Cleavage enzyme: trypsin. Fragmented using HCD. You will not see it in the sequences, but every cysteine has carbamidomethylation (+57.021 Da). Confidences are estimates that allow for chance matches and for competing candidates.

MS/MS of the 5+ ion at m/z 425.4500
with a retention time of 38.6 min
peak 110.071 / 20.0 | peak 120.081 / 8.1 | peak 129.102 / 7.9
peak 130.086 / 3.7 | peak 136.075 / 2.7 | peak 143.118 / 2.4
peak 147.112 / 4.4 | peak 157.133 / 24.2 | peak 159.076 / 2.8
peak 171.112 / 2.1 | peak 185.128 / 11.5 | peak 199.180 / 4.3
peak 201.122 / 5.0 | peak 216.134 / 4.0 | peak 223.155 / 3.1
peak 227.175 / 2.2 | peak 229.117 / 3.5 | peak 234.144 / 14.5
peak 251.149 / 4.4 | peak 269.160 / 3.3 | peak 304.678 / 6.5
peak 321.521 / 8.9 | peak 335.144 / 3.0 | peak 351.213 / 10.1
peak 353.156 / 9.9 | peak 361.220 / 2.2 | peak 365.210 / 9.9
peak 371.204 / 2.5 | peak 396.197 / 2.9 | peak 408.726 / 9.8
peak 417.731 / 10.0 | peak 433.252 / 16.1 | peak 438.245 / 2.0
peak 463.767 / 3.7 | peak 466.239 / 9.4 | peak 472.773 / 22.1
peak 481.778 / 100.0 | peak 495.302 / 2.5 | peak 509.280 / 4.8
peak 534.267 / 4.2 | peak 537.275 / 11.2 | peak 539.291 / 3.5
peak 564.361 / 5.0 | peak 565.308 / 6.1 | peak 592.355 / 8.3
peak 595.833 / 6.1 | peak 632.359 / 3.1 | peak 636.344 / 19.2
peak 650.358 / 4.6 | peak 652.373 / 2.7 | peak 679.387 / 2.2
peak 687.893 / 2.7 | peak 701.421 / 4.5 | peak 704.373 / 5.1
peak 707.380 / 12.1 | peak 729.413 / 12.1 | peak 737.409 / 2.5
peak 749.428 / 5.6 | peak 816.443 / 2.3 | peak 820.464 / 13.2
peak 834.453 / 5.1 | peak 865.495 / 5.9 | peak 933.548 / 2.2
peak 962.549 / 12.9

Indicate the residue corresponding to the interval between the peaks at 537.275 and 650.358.
Gap of 113.083 observed, consistent with residue mass 113.084 for leucine or isoleucine (L/I).

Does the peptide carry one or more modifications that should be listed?
The answer is no.

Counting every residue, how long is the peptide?
20 residues.

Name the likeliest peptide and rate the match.
- LASQHLVAILDPPRAGLHSK [probable]

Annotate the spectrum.
147.112 is y1+ | 234.144 is y2+ | 371.204 is y3+ | 865.495 is y8+ | 433.252 is y8++ | 962.549 is y9+ | 481.778 is y9++ | 321.521 is y9+++ | 539.291 is y10++ | 595.833 is y11++ | 652.373 is y12++ | 687.893 is y13++ | 185.128 is b2+ | 537.275 is b5+ | 650.358 is b6+ | 749.428 is b7+ | 820.464 is b8+ | 933.548 is b9+ | 129.102 is y1-H2O+ | 130.086 is y1-NH3+ | 216.134 is y2-H2O+ | 472.773 is y9-H2O++ | 679.387 is y13-NH3++ | 157.133 is a2+ | 509.280 is a5+ | 143.118 is int(VA-CO) | 159.076 is int(AS) | 171.112 is int(VA) | 199.180 is int(IL-CO) | 201.122 is int(LD-CO) | 223.155 is int(HL-CO) | 227.175 is int(IL) | 229.117 is int(LD) | 251.149 is int(HL) | 335.144 is int(SQH-H2O) | 351.213 is int(PPR) | 353.156 is int(SQH) | 466.239 is int(SQHL) | 495.302 is int(PRAGL) | 592.355 is int(PPRAGL) | 632.359 is int(PRAGLH) | 110.071 is immonium H